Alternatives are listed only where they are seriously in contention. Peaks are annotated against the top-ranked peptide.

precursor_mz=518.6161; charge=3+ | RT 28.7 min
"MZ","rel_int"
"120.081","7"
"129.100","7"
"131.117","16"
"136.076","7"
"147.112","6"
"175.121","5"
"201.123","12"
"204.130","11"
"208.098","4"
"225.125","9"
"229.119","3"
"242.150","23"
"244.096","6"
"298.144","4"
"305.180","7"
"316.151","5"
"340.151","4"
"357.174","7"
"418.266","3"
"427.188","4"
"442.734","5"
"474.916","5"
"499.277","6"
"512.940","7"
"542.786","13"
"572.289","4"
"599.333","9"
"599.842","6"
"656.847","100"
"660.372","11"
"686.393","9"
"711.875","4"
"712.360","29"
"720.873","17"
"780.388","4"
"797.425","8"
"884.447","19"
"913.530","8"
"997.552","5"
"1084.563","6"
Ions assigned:
147.112,y(1) +K
204.130,y(2) +G
305.180,y(3) +T
418.266,y(4) +L
660.372,y(6) +NQ
797.425,y(7) +H
884.447,y(8) +S
442.734,y(8) 2+
997.552,y(9) +L
499.277,y(9) 2+
1084.563,y(10) +S
542.786,y(10) 2+
599.333,y(11) 2+ +L
656.847,y(12) 2+ +D
720.873,y(13) 2+ +Q
242.150,b(2) +LQ
357.174,b(3) +D
201.123,y(4)-NH3 2+
780.388,y(7)-NH3
711.875,y(13)-H2O 2+
712.360,y(13)-NH3 2+
225.125,b(2)-NH3
340.151,b(3)-NH3
512.940,prec-NH3 3+
229.119,internal DL
316.151,internal DLS
Putative peptide: LQDLSLSHNQLTGK [high]
Modifications: none
Formula: C66H112N20O23
Calculated mass: 1552.8209 Da
Error: +3.6 ppm
Matched intensity: 79%
Bonds covered: 12 of 13
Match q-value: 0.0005
Neutral mass: 1552.826 Da
Residues the ladder does not order: N9-Q10

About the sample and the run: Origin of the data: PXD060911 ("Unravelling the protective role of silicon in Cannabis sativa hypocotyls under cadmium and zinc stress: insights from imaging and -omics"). This sample is of Cannabis sativa origin. Recorded for this sample: material: hypocotyl; treatment: cadmium + silicon. The proteins underwent trypsin digestion. The spectra come from TripleTOF 6600, and fragmentation was by CID.